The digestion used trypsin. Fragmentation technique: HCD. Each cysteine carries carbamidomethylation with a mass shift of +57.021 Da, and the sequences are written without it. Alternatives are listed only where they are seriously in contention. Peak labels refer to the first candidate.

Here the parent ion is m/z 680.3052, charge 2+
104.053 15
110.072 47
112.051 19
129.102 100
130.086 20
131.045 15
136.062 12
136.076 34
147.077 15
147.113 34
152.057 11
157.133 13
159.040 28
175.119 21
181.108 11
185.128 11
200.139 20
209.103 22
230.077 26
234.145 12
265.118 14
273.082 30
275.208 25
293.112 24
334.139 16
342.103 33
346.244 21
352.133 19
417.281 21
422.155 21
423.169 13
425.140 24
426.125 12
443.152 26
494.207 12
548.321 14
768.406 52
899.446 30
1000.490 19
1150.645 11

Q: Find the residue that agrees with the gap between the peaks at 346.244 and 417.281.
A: Peak-to-peak difference 71.037; matches alanine (A), residue mass 71.037.

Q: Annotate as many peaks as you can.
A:
* 104.053 = immonium M
* 129.102 = y1-H2O
* 130.086 = y1-NH3
* 131.045 = a1
* 136.076 = immonium Y
* 147.113 = y1
* 159.040 = b1
* 200.139 = int. AK
* 273.082 = b2
* 275.208 = y2
* 342.103 = b3-H2O
* 346.244 = y3
* 352.133 = int. MGY
* 417.281 = y4
* 423.169 = int. GYMA
* 443.152 = b4-H2O
* 548.321 = y5
* 768.406 = y7
* 899.446 = y8
* 1000.490 = y9

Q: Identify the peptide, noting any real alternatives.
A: [Carbamyl]-DNSTMGYMAAKK, very high